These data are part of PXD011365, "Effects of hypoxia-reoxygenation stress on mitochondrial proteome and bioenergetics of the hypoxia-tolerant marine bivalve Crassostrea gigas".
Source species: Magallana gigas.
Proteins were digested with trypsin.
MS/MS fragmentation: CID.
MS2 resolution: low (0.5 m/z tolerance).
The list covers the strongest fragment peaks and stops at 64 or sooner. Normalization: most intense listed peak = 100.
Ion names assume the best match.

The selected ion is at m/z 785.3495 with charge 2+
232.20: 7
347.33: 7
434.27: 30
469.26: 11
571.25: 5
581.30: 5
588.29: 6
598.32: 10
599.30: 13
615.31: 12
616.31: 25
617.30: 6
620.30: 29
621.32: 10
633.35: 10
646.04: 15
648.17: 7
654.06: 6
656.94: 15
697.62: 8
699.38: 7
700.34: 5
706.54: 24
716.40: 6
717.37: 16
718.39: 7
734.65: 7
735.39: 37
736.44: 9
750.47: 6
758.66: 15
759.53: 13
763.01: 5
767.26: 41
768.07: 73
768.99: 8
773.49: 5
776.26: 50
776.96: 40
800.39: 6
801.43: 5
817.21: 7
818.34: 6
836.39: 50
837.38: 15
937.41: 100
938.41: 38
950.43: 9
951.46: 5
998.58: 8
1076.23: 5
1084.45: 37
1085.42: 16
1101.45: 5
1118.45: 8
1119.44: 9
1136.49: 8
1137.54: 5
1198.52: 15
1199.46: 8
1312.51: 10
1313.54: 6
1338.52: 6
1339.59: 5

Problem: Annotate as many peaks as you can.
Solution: 232.20 [y2+], 347.33 [y3+], 434.27 [y4+], 620.30 [y5+], 735.39 [y6+], 836.39 [y7+], 937.41 [y8+], 1084.45 [y9+], 1198.52 [y10+], 1312.51 [y11+], 656.94 [y11++], 706.54 [y12++], 633.35 [b6+], 950.43 [b9+], 1136.49 [b10+], 1338.52 [b12+], 469.26 [b5-NH3+], 615.31 [b6-H2O+], 616.31 [b6-NH3+], 716.40 [b7-H2O+], 717.37 [b7-NH3+], 1118.45 [b10-H2O+], 1119.44 [b10-NH3+], 776.26 [precursor-H2O++], 617.30 [b6-NH3+ M+1], 621.32 [y5+ M+1], 736.44 [y6+ M+1], 837.38 [y7+ M+1], 938.41 [y8+ M+1], 951.46 [b9+ M+1], 1085.42 [y9+ M+1], 1137.54 [b10+ M+1], 1199.46 [y10+ M+1], 1313.54 [y11+ M+1], 1339.59 [b12+ M+1]

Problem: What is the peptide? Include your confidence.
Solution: GTVNNFTTDWSDGR [very strong, 99%]